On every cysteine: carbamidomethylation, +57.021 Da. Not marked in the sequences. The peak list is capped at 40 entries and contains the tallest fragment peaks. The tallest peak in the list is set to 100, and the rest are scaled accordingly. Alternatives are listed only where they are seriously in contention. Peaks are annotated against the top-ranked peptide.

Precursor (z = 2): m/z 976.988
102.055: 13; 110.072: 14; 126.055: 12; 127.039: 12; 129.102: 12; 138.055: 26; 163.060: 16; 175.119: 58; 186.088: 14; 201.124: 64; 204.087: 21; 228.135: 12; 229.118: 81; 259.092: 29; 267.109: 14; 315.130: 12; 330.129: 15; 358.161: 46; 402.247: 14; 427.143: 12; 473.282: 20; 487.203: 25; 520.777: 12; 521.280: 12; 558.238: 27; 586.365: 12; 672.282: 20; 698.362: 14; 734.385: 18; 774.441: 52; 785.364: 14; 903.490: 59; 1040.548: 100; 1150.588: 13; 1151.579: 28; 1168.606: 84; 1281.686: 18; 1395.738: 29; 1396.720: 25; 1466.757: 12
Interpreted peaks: y1 (175.119) | y3 (402.247) | y4 (473.282) | y5 (586.365) | y7 (774.441) | y8 (903.490) | y9 (1040.548) | y9(2+) (520.777) | y10 (1168.606) | y11 (1281.686) | y12 (1395.738) | y12(2+) (698.362) | y13 (1466.757) | b2 (229.118) | b3 (358.161) | b4 (487.203) | b5 (558.238) | b6 (672.282) | b7 (785.364) | y10-18 (1150.588) | y10-17 (1151.579) | a2 (201.124) | internal-AN (186.088) | internal-NI (228.135) | internal-EE (259.092) | internal-HE (267.109) | internal-EAN (315.130) | internal-EEA (330.129) | imm E (102.055) | imm H (110.072) | y9(2+) isotope (521.280)
Likeliest peptide: DLEEANIQHESTLANLR (confident, 99%)
Modifications: none
Chemical formula: C81H133N25O31
Matched intensity: 86%
Backbone bonds with an ion: 13 of 16
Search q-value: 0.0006
Observed mass: 1951.961 Da
Residues whose order the peaks leave open: D1-L2, S11-T12, N15-L16

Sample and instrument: The enzyme used for digestion was trypsin. MS2 spectra: HCD, acquired on Q Exactive Plus.